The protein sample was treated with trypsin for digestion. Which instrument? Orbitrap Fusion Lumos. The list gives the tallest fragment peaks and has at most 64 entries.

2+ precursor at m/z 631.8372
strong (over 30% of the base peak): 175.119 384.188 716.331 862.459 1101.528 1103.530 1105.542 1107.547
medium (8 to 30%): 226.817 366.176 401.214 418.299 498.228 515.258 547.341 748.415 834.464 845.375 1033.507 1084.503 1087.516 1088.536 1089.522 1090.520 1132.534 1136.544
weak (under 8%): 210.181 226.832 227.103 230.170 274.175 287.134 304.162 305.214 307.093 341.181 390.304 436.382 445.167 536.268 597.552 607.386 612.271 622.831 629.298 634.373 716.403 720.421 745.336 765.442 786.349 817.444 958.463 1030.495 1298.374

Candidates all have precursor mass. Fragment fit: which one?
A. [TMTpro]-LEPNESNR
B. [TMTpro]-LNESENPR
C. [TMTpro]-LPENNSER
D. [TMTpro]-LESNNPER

D: [TMTpro]-LESNNPER. Tally of matched b and y ions: 6 for A, 7 for B, 5 for C and 12 for D.

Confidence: 0.99
Fragment ions: 862.46 b5+, 384.19 y3-NH3+, 716.33 y6+, 175.12 y1+, 401.21 y3+, 547.34 b2+, 418.30 b1+, 748.42 b4+, 845.38 y7+, 498.23 y4-NH3+, 515.26 y4+, 834.46 a5+, 390.30 a1+, 622.83 parent-H2O++, 634.37 b3+, 612.27 y5-NH3+, 305.21 intact tag, 629.30 y5+, 720.42 a4+, 287.13 y2-NH3+, 304.16 y2+, 445.17 int ESNN